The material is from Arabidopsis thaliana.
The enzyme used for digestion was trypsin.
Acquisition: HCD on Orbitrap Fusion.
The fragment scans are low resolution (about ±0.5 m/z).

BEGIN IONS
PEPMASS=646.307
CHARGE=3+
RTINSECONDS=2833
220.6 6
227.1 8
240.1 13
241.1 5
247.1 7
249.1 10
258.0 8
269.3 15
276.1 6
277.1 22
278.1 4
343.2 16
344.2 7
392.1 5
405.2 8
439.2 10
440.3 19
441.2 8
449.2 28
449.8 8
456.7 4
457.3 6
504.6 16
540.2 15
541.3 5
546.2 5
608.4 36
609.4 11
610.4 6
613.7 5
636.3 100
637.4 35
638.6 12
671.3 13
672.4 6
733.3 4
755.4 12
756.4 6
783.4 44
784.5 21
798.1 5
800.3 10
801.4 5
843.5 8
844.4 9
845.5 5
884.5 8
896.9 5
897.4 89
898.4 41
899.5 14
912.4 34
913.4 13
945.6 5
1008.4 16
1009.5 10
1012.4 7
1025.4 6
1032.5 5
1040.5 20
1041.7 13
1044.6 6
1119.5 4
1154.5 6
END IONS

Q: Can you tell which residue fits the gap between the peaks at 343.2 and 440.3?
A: Between the peaks lies a gap of 97.1, matching proline (P), for which the residue mass is 97.1.

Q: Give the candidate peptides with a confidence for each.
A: REGPPVFEQPEMTYEK, almost certain, 99%

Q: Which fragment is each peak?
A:
269.3  b5(2+)
276.1  y2
343.2  b3
439.2  y3
440.3  b4
449.2  y7(2+)
456.7  b8(2+)
540.2  y4
541.3  y4 M+1
636.3  b6
637.4  b6 M+1
671.3  y5
672.4  y5 M+1
755.4  a7
783.4  b7
784.5  b7 M+1
798.1  y13(2+)
800.3  y6
801.4  y6 M+1
897.4  y7
898.4  y7 M+1
912.4  b8
913.4  b8 M+1
1008.4  y8-NH3
1009.5  y8-NH3 M+1
1025.4  y8
1040.5  b9
1154.5  y9

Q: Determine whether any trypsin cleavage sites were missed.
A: missed=1; after R1.

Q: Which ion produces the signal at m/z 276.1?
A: Ion y2 is the peak at m/z 276.1: the last 2 residues (EK), charge 1+.

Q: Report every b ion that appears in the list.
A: b3, b4, b5, b6, b7, b8 and b9.

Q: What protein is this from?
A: Ribulose bisphosphate carboxylase/oxygenase activase, chloroplastic (RCA, P10896), residues 377 to 392; it is shared, with other genes numbering 1.